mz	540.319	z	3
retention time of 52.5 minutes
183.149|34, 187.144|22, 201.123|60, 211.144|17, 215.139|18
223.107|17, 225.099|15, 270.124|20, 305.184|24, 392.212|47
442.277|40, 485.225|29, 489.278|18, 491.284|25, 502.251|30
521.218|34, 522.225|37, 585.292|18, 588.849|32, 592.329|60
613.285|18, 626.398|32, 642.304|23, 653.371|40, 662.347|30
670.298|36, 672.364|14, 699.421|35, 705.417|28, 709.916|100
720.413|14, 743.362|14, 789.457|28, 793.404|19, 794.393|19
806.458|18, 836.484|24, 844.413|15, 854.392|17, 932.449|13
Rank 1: TVLEALRHPIQVSR
Chance of being right: 0.90
Molecular formula: C71H123N23O20
Calculated monoisotopic mass: 1617.9315 Da
Bond coverage: 6 of 13
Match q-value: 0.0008
Precursor neutral mass: 1617.935 Da
Termini: one end was not made by the enzyme
Order taken from the database: T1-V2, A5-R7, P9-I10, Q11-R14
Peak labels:
- 201.123: b2+
- 489.278: y4+
- 588.849: y10++
- 653.371: y11++
- 699.421: y6+
- 709.916: y12++
- 836.484: y7+

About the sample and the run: Sampled organism(s): Homo sapiens. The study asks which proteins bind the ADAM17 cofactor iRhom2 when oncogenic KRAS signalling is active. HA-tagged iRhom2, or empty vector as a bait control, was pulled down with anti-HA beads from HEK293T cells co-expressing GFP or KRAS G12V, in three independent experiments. The sample: material: cells (anti-HA immunoprecipitate); genotype: HA-iRhom2 wild type; treatment: KRAS G12V expression; medium: DMEM high glucose with 10% FBS; extract: anti-HA pull-down, on-bead tryptic digest. Digest: trypsin. The mass spectrometer used was Q Exactive, with HCD as the fragmentation method.